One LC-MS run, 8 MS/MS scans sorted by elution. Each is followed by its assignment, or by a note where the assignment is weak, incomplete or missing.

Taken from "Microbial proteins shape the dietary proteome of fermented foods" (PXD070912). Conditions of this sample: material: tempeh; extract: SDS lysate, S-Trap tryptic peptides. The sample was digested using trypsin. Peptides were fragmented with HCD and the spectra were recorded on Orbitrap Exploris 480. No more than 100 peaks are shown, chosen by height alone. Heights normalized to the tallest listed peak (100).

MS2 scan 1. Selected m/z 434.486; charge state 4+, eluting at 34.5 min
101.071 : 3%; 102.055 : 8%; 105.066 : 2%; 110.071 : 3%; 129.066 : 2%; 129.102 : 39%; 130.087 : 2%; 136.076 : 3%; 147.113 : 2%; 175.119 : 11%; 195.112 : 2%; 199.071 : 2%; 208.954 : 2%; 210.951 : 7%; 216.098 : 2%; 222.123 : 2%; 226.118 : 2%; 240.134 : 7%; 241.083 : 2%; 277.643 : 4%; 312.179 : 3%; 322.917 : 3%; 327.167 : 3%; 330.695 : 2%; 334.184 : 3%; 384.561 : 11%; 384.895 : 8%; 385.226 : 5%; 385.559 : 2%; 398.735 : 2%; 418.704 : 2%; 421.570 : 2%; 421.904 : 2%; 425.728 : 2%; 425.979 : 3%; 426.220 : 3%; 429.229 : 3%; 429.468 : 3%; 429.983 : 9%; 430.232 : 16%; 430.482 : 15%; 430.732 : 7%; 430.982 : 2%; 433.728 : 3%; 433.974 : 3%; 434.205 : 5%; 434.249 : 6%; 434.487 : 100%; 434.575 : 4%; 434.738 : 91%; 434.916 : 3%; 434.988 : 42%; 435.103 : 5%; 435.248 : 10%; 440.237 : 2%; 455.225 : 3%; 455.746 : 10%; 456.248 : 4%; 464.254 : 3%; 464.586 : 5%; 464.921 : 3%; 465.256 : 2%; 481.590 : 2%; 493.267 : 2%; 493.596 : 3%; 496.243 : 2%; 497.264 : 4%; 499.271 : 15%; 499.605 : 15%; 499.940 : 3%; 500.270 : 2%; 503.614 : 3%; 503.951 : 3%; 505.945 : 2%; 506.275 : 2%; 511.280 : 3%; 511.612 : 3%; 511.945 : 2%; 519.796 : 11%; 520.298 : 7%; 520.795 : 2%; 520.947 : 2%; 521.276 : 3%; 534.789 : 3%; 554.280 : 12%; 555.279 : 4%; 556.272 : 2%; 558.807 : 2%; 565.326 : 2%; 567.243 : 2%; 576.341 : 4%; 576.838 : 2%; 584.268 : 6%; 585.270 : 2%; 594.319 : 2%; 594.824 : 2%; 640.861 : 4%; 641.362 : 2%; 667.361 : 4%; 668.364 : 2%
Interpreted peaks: 101.071 immonium Q | 102.055 immonium E | 110.071 immonium H | 175.119 y1 | 216.098 int SQ | 222.123 b2-H2O | 240.134 b2 | 277.643 y5²⁺ | 312.179 y2 | 327.167 b3 | 334.184 y6²⁺ | 384.561 y10³⁺ | 384.895 y10³⁺ 13C | 385.226 y10³⁺ 13C2 | 385.559 y10³⁺ 13C3 | 429.983 parent-H2O⁴⁺ | 430.232 parent-NH3⁴⁺ | 430.482 parent-NH3⁴⁺ 13C | 430.732 parent-NH3⁴⁺ 13C2 | 430.982 parent-NH3⁴⁺ 13C3 | 434.487 parent⁴⁺ | 434.738 parent⁴⁺ 13C | 434.988 parent⁴⁺ 13C2 | 440.237 y3 | 455.225 b4 | 455.746 y8²⁺ | 456.248 y8²⁺ 13C | 497.264 y4 | 499.271 y13³⁺ | 499.605 y13³⁺ 13C | 499.940 y13³⁺ 13C2 | 500.270 y13³⁺ 13C3 | 511.280 y9-NH3²⁺ | 519.796 y9²⁺ | 520.298 y9²⁺ 13C | 520.795 y9²⁺ 13C2 | 520.947 b14³⁺ | 534.789 b9²⁺ | 554.280 y5 | 555.279 y5 13C | 556.272 a5 | 567.243 b5-NH3 | 576.341 y10²⁺ | 576.838 y10²⁺ 13C | 584.268 b5 | 585.270 b5 13C | 640.861 y11²⁺ | 641.362 y11²⁺ 13C | 667.361 y6 | 668.364 y6 13C
Best match: (pyro)-QKSQELKDKLGGQHR 99%
Cleavages seen: 12 of 14

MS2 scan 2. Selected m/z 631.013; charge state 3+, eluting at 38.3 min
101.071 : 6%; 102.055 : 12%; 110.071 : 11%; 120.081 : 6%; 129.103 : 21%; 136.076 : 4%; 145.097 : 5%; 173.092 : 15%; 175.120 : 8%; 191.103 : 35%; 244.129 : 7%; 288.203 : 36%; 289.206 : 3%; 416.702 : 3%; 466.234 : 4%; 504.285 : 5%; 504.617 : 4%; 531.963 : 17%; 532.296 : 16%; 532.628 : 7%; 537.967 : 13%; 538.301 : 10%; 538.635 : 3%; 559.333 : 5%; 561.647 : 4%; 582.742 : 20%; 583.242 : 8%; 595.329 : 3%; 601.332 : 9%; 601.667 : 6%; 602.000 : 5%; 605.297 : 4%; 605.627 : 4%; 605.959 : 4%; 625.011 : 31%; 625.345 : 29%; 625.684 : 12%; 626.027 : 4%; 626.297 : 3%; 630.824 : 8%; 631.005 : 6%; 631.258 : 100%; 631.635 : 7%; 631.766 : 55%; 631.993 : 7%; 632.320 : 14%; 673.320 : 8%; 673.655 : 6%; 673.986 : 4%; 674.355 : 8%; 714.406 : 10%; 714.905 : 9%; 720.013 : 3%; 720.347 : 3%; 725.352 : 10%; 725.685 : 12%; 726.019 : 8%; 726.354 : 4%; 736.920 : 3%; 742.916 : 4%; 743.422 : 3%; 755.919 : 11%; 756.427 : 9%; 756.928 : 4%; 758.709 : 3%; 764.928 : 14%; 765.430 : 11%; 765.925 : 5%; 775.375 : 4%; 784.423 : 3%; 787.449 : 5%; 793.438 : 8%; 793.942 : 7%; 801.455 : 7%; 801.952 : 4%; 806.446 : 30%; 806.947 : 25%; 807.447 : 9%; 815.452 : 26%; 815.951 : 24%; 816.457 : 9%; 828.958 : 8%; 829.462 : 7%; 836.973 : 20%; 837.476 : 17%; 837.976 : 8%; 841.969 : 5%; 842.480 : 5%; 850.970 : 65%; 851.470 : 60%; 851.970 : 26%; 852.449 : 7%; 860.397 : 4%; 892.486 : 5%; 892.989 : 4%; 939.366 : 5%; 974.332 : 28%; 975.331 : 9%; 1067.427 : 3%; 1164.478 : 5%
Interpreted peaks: 102.055 immonium E | 173.092 y2-H2O | 191.103 y2 | 244.129 y3-H2O | 625.011 parent-H2O³⁺ | 625.345 parent-H2O³⁺ 13C | 625.684 parent-H2O³⁺ 13C2 | 714.406 b13²⁺ | 714.905 b13²⁺ 13C | 755.919 b14-H2O²⁺ | 756.427 b14-H2O²⁺ 13C | 756.928 b14-H2O²⁺ 13C2 | 764.928 b14²⁺ | 765.430 b14²⁺ 13C | 765.925 b14²⁺ 13C2 | 787.449 y15-H2O²⁺ | 806.446 b15-H2O²⁺ | 806.947 b15-H2O²⁺ 13C | 807.447 b15-H2O²⁺ 13C2 | 815.452 b15²⁺ | 815.951 b15²⁺ 13C | 816.457 b15²⁺ 13C2 | 841.969 b16-H2O²⁺ | 850.970 b16²⁺ | 851.470 b16²⁺ 13C | 851.970 b16²⁺ 13C2 | 892.486 b17-H2O²⁺ | 892.989 b17-H2O²⁺ 13C
Best match: VEARDVKRTTVTATTATA 90%
Cleavages seen: 4 of 17

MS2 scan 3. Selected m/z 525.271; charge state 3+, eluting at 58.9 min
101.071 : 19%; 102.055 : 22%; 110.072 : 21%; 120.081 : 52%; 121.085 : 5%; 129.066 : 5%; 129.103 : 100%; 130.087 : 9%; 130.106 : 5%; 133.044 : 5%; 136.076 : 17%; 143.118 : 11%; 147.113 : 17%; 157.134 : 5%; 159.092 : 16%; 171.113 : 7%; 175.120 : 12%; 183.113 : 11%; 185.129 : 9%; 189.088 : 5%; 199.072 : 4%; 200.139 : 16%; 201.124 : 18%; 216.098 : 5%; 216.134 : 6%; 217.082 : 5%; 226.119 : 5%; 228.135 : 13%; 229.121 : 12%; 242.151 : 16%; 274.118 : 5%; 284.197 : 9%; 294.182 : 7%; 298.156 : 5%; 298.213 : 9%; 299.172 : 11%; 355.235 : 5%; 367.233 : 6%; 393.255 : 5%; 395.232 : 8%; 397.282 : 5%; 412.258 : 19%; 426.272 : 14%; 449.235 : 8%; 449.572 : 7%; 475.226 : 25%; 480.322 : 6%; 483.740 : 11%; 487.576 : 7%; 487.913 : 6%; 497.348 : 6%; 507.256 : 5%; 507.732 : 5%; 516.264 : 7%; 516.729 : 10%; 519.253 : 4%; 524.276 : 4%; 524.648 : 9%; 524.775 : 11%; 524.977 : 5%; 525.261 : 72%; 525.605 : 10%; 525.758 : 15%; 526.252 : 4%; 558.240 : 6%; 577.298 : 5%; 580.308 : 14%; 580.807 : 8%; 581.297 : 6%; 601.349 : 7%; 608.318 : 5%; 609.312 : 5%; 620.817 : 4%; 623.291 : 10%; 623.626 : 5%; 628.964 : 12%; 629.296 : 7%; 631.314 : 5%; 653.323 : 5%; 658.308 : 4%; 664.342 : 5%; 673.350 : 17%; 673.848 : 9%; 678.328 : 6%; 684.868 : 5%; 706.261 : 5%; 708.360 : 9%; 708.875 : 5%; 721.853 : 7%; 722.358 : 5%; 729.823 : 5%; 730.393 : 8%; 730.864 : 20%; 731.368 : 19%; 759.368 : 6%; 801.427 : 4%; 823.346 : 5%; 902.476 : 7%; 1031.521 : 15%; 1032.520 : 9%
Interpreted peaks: 102.055 immonium E | 110.072 immonium H | 120.081 immonium F | 121.085 immonium F 13C | 129.103 y1-H2O | 130.087 y1-NH3 | 130.106 y1-H2O 13C | 147.113 y1 | 159.092 immonium W | 201.124 a2 | 229.121 b2 | 294.182 y2 | 393.255 y3 | 449.235 y11³⁺ | 449.572 y11³⁺ 13C | 487.576 y12³⁺ | 487.913 y12³⁺ 13C | 507.256 y9-H2O²⁺ | 516.264 y9²⁺ | 580.308 y10²⁺ | 580.807 y10²⁺ 13C | 601.349 y5 | 664.342 y11-H2O²⁺ | 673.350 y11²⁺ | 673.848 y11²⁺ 13C | 721.853 y12-H2O²⁺ | 722.358 y12-H2O²⁺ 13C | 730.393 y6 | 730.864 y12²⁺ | 731.368 y12²⁺ 13C | 801.427 y7 | 902.476 y8 | 1031.521 y9 | 1032.520 y9 13C
Best match: IDWKETAEAHVFK 99%
Cleavages seen: 11 of 12

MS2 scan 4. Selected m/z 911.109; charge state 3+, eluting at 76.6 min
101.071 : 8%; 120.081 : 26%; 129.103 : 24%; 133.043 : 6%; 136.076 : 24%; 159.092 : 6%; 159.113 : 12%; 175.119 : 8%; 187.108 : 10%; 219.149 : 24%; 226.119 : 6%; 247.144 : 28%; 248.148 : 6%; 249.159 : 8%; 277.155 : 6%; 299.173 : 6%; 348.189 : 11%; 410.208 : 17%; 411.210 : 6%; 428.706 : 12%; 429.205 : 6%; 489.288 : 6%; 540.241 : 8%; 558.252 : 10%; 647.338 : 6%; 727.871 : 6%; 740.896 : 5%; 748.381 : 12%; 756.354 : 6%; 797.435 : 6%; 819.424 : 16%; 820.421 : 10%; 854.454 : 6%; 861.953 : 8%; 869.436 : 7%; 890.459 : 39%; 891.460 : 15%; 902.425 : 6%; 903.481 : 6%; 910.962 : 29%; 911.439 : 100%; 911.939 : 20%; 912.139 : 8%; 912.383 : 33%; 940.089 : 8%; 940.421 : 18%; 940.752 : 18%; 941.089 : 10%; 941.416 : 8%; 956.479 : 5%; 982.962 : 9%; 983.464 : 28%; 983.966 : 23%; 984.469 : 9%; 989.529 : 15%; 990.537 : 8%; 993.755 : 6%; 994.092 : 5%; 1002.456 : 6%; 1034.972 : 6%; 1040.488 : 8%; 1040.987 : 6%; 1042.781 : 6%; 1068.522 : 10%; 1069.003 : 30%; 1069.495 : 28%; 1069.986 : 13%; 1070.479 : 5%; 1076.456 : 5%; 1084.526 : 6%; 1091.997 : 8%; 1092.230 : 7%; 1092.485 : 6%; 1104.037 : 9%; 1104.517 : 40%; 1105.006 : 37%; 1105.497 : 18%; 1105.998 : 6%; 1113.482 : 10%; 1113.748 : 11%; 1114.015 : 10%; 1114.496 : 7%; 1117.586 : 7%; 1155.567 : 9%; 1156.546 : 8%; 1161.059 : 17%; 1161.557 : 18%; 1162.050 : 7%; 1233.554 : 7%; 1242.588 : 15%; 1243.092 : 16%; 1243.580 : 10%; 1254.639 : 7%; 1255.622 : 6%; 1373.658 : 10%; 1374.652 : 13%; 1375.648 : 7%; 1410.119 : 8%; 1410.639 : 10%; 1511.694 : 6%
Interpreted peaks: 101.071 a2 | 129.103 y1-H2O | 299.173 int AQV | 348.189 y3 | 540.241 b7-H2O | 558.252 b7 | 647.338 y6 | 748.381 y7 | 756.354 b9 | 819.424 y8 | 820.421 y8 13C | 869.436 b10 | 890.459 y9 | 891.460 y9 13C | 956.479 b11 | 989.529 y10 | 990.537 y10 13C | 1084.526 b13 | 1117.586 y11 | 1155.567 b14 | 1254.639 b15 | 1373.658 y14-NH3 | 1374.652 y14-NH3 13C | 1375.648 y14-NH3 13C2
Best match: GAGATEAPTLSGAAVSSDAQVAATDAINSK 90%
Cleavages seen: 14 of 29

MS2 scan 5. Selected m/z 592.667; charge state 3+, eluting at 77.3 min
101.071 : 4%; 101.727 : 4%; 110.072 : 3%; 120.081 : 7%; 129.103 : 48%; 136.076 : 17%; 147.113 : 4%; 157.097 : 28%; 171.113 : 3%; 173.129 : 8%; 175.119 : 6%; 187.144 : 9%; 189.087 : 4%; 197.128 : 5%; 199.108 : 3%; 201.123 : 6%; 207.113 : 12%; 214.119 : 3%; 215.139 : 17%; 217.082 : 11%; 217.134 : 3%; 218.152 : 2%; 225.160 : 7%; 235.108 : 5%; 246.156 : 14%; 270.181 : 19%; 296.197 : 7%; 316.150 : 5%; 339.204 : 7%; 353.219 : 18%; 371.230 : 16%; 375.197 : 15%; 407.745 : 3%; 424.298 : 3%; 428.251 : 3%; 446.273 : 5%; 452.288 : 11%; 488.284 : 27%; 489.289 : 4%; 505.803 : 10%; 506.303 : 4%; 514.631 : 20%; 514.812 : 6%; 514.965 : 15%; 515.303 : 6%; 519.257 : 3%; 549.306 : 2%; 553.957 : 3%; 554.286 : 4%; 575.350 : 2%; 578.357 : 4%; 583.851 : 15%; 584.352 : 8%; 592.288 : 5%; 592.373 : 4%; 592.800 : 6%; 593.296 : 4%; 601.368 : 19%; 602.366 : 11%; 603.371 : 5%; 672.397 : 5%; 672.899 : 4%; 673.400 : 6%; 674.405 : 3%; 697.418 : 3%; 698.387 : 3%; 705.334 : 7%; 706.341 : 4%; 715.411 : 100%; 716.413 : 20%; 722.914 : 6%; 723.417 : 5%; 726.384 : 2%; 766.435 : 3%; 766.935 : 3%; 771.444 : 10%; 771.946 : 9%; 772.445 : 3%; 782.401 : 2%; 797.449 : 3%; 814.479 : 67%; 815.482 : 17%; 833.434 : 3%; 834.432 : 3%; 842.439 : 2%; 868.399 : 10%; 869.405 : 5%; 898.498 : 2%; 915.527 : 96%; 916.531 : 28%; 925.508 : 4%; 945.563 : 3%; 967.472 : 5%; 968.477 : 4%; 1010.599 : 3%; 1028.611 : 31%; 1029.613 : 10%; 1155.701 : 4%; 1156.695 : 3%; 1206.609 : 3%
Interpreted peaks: 129.103 y1-H2O | 136.076 immonium Y | 147.113 y1 | 187.144 y3²⁺ | 207.113 a2 | 235.108 b2 | 514.631 y14³⁺ | 514.965 y14³⁺ 13C | 515.303 y14³⁺ 13C2 | 578.357 y10²⁺ | 672.397 y12²⁺ | 672.899 y12²⁺ 13C | 673.400 y12²⁺ 13C2 | 722.914 y13²⁺ | 723.417 y13²⁺ 13C | 771.444 y14²⁺ | 771.946 y14²⁺ 13C | 772.445 y14²⁺ 13C2 | 945.563 y8 | 1155.701 y10 | 1156.695 y10 13C
Best match: YAPTTSPLSIEKDLLK 90%
Cleavages seen: 7 of 15

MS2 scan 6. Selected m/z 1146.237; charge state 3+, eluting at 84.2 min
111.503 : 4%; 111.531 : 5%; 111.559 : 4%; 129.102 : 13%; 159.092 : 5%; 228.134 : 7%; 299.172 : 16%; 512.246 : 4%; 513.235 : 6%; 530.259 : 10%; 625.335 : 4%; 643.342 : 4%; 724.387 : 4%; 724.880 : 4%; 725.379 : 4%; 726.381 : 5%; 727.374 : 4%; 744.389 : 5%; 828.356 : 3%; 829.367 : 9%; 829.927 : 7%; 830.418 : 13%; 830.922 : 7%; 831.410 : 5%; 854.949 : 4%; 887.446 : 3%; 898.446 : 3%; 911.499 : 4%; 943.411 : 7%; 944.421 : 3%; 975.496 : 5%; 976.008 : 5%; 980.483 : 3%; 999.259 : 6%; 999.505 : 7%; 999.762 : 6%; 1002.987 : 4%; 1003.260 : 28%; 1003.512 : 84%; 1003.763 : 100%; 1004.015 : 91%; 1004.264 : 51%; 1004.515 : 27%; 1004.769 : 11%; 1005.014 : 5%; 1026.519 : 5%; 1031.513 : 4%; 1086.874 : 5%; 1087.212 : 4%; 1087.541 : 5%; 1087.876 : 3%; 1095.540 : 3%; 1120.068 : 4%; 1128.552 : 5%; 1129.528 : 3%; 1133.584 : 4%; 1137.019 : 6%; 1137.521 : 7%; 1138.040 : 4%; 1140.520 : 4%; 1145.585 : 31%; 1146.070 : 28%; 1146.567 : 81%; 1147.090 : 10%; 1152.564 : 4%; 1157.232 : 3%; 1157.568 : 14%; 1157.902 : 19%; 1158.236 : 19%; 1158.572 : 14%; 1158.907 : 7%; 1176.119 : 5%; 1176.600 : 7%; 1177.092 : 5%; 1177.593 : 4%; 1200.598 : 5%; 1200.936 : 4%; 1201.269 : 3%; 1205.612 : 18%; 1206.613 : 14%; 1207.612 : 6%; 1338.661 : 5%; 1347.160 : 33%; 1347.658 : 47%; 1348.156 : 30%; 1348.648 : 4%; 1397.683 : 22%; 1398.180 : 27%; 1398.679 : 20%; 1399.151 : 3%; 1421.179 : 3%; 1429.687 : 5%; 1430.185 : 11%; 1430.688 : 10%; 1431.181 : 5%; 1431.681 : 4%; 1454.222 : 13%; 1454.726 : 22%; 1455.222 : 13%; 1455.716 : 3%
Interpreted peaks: 129.102 y1-H2O | 228.134 int GGL | 299.172 int GGLA | 512.246 b6-H2O | 513.235 b6-NH3 | 530.259 b6 | 625.335 b7-H2O | 643.342 b7 | 726.381 b8-H2O | 727.374 b8-NH3 | 744.389 b8 | 898.446 b10 | 1133.584 y9 | 1140.520 y21-H2O²⁺ | 1338.661 y26-NH3²⁺ | 1347.160 y26²⁺ | 1347.658 y26²⁺ 13C | 1348.156 y26²⁺ 13C2 | 1348.648 y26²⁺ 13C3 | 1397.683 y27²⁺ | 1398.180 y27²⁺ 13C | 1398.679 y27²⁺ 13C2 | 1454.222 y28²⁺ | 1454.726 y28²⁺ 13C | 1455.222 y28²⁺ 13C2 | 1455.716 y28²⁺ 13C3
Best match: ATGSNVITPGGLAAMAQSAAAYNADC(cam)KLDQDKVK 60%

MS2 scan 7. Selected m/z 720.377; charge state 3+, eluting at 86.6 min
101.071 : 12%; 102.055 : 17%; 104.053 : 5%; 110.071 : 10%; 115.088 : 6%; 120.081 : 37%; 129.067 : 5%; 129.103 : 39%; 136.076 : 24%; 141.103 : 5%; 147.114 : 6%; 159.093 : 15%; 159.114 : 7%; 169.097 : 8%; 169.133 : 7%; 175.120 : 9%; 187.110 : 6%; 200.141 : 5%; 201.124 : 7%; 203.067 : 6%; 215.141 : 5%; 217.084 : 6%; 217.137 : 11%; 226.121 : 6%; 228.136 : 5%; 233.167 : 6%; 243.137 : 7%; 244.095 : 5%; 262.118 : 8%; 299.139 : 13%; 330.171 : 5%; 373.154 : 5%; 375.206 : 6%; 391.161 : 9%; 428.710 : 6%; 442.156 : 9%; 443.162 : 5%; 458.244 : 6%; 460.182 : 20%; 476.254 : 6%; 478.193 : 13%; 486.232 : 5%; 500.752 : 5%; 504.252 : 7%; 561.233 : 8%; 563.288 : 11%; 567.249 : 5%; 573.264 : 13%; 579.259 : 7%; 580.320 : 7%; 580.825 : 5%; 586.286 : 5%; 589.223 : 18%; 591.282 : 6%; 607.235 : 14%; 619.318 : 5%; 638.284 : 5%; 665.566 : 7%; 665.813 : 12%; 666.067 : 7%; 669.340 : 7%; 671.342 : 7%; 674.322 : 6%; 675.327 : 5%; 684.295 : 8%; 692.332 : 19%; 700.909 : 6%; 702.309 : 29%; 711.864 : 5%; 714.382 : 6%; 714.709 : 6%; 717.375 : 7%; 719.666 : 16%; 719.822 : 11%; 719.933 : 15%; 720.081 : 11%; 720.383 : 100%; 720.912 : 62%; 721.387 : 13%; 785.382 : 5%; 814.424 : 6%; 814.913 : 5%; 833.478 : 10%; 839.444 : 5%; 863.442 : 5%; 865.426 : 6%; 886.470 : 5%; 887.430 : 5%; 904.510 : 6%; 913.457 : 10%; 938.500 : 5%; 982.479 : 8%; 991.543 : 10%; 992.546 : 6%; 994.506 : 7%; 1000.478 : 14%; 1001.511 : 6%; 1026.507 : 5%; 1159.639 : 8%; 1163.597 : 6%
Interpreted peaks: 102.055 immonium E | 120.081 immonium F | 175.120 y1 | 299.139 b3 | 500.752 b9²⁺ | 580.320 y11²⁺ | 580.825 y11²⁺ 13C | 669.340 b6 | 711.864 b14-NH3²⁺ | 714.382 parent-H2O³⁺ | 720.383 parent³⁺ | 833.478 y7 | 904.510 y8 | 913.457 b8 | 982.479 b9-H2O | 991.543 y9 | 992.546 y9 13C | 1000.478 b9 | 1159.639 y11
Best match: SPNRVDPFSPASALETLTTR 90%
Cleavages seen: 8 of 19

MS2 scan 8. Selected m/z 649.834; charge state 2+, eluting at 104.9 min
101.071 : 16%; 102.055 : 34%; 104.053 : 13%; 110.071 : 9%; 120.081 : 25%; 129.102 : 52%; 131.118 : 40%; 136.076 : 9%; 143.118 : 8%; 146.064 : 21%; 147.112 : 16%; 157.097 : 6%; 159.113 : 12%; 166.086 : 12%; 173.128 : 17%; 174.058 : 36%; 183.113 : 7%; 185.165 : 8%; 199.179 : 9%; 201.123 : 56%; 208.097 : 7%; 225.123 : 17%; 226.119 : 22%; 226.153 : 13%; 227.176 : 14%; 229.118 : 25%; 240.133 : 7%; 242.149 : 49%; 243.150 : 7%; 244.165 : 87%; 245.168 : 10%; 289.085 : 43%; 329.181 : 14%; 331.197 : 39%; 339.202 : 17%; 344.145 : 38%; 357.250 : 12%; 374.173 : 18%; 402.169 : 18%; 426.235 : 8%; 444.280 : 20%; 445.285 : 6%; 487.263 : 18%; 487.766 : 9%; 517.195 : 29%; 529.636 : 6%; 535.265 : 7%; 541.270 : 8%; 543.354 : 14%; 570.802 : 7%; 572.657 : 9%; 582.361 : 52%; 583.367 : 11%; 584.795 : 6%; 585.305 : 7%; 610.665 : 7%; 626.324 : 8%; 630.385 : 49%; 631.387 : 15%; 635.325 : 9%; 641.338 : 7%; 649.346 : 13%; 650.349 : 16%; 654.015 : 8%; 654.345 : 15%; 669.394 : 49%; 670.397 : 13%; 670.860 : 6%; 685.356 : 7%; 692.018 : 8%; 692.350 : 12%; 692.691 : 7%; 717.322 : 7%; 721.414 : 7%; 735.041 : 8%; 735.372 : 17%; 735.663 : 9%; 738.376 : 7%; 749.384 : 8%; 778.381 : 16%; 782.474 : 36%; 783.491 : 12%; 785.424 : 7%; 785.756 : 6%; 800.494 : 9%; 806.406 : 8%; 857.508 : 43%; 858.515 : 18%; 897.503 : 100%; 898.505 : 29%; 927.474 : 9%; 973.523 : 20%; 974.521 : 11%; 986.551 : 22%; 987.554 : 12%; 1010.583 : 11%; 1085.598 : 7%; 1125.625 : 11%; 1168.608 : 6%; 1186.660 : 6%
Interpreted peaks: 101.071 immonium Q | 104.053 immonium M | 129.102 y1-H2O | 146.064 a1 | 147.112 y1 | 174.058 b1 | 226.153 y2-H2O | 244.165 y2 | 245.168 y2 13C | 289.085 b2 | 339.202 int PQL | 344.145 int DID | 357.250 y3 | 374.173 a3 | 402.169 b3 | 517.195 b4 | 582.361 y5 | 583.367 y5 13C | 669.394 y6 | 670.397 y6 13C | 782.474 y7 | 897.503 y8 | 898.505 y8 13C | 1010.583 y9
Best match: (ac)-MDIDLSPQLPK 99%
Cleavages seen: 9 of 10
Another precursor seems to contribute: LQSPDDERKQIVTVEGGLSVISPK (4+), giving 242.149 b2 | 329.181 b3 | 331.197 y3 | 426.235 b4 | 444.280 y4 | 630.385 y6 | 857.508 y9 | 986.551 y10 | 1186.660 y12